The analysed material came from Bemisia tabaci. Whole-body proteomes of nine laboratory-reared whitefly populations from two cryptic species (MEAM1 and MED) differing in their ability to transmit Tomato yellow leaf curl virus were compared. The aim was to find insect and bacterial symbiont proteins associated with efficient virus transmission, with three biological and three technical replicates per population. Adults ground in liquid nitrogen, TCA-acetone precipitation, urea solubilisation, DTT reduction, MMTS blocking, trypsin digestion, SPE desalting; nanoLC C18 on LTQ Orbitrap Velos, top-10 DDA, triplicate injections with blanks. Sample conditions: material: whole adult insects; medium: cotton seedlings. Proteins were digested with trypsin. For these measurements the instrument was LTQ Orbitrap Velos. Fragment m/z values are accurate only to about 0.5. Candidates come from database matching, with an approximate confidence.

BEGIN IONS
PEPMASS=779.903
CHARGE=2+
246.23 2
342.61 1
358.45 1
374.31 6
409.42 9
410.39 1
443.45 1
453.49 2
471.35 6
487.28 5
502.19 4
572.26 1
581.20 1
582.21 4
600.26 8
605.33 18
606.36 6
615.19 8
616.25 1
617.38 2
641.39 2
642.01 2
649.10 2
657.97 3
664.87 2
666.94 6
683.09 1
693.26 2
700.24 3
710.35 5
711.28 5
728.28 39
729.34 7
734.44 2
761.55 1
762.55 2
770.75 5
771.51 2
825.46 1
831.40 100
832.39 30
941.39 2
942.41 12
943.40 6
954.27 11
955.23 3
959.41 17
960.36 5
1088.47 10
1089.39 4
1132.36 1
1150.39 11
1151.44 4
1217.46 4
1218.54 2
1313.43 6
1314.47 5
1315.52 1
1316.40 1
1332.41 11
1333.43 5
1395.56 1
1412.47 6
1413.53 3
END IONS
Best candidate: LIDEEQPEPVYVK 99%
Monoisotopic mass: 1557.7926 Da; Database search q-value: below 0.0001; Protein: Methanethiol oxidase (BEMITA_LOCUS7486, A0A9P0AC30); Protein positions: 370-382; Taxon: Bemisia tabaci; Measured neutral mass: 1557.791 Da
Fragment matches: y2 246.23, y3 409.42, y3+i 410.39, b5-H2O 582.21, b5 600.26, y5 605.33, y5+i 606.36, y11^2 666.94, a6 700.24, b6-H2O 710.35, b6 728.28, b6+i 729.34, y6 734.44, p-H2O^2 770.75, y7 831.40, y7+i 832.39, y8-H2O 941.39, y8-NH3 942.41, y8-NH3+i 943.40, b8 954.27, b8+i 955.23, y8 959.41, y8+i 960.36, y9 1088.47, y9+i 1089.39, b10 1150.39, b10+i 1151.44, y10 1217.46, y10+i 1218.54, b11 1313.43, y11 1332.41, y11+i 1333.43, b12 1412.47, b12+i 1413.53